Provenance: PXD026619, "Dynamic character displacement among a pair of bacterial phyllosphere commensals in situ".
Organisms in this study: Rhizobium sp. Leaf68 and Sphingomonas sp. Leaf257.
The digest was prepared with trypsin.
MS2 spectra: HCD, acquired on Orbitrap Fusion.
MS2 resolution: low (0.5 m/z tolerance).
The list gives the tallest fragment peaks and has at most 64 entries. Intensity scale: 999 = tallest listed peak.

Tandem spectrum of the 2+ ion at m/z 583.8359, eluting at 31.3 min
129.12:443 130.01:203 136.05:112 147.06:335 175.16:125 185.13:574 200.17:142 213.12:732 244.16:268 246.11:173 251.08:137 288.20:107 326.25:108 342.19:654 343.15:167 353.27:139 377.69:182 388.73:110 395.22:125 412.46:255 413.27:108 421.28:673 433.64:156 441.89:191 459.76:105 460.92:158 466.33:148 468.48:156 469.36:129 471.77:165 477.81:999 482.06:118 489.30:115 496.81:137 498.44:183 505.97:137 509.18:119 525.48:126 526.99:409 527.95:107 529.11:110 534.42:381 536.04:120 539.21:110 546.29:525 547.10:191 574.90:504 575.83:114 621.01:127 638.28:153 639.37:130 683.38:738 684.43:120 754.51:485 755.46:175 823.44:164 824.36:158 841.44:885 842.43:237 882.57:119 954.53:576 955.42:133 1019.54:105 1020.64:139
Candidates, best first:
1. VLISAHGNSLR (high)
PTMs: none; Intensity explained: 61%; Bonds covered: 9 of 10; Observed mass: 1165.657 Da; Residues whose order the peaks leave open: N8-S9
Peak identities:
129.12 443 ?
130.01 203 ?
136.05 112 ?
147.06 335 ?
175.16 125 y1
185.13 574 a2
200.17 142 ?
213.12 732 b2
244.16 268 ?
246.11 173 ?
251.08 137 ?
288.20 107 y2
326.25 108 b3
342.19 654 y6++
343.15 167 ?
353.27 139 ?
377.69 182 y7++
388.73 110 ?
395.22 125 b4-H2O
412.46 255 ?
413.27 108 b4
421.28 673 y8++
433.64 156 ?
441.89 191 ?
459.76 105 ?
460.92 158 ?
466.33 148 b5-H2O
468.48 156 ?
469.36 129 ?
471.77 165 ?
477.81 999 y9++
482.06 118 ?
489.30 115 y4
496.81 137 ?
498.44 183 ?
505.97 137 ?
509.18 119 ?
525.48 126 ?
526.99 409 ?
527.95 107 ?
529.11 110 ?
534.42 381 y10++
536.04 120 ?
539.21 110 ?
546.29 525 y5
547.10 191 y5 isotope
574.90 504 precursor-H2O++
575.83 114 ?
621.01 127 ?
638.28 153 ?
639.37 130 ?
683.38 738 y6
684.43 120 y6 isotope
754.51 485 y7
755.46 175 y7 isotope
823.44 164 y8-H2O
824.36 158 ?
841.44 885 y8
842.43 237 y8 isotope
882.57 119 ?
954.53 576 y9
955.42 133 y9 isotope
1019.54 105 ?
1020.64 139 ?